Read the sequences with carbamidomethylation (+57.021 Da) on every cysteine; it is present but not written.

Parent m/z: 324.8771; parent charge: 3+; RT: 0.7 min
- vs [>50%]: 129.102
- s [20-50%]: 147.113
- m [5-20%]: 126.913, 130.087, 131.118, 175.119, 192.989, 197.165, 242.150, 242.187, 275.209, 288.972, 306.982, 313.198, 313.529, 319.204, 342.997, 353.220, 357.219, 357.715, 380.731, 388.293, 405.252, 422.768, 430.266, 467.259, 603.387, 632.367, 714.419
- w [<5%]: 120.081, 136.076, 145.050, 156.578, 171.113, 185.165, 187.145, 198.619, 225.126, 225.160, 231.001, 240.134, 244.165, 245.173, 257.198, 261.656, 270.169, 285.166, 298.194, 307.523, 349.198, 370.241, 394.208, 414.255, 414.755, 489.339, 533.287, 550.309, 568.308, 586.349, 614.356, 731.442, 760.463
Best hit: KLQNTLKK - confident, 99%
Bond coverage: 7 of 7
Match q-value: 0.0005
Precursor neutral mass: 971.609 Da
Order not shown by the fragments: none
Fragment matches:
mz,ion
129.102,y1-H2O+
130.087,y1-NH3+
147.113,y1+
225.160,b2-NH3+
242.150,int. LQ
242.187,b2+
245.173,y4++
257.198,y2-H2O+
275.209,y2+
319.204,parent-NH3+++
353.220,b3-NH3+
357.219,y6-H2O++
357.715,y6-NH3++
370.241,b3+
388.293,y3+
405.252,b7-NH3++
414.255,y7-NH3++
414.755,y7-NH3++ 13C
422.768,y7++
467.259,b4-NH3+
489.339,y4+
568.308,b5-NH3+
586.349,y5-NH3+
603.387,y5+
714.419,y6-NH3+
731.442,y6+

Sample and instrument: For digestion, trypsin was used. How were the ions fragmented? By HCD.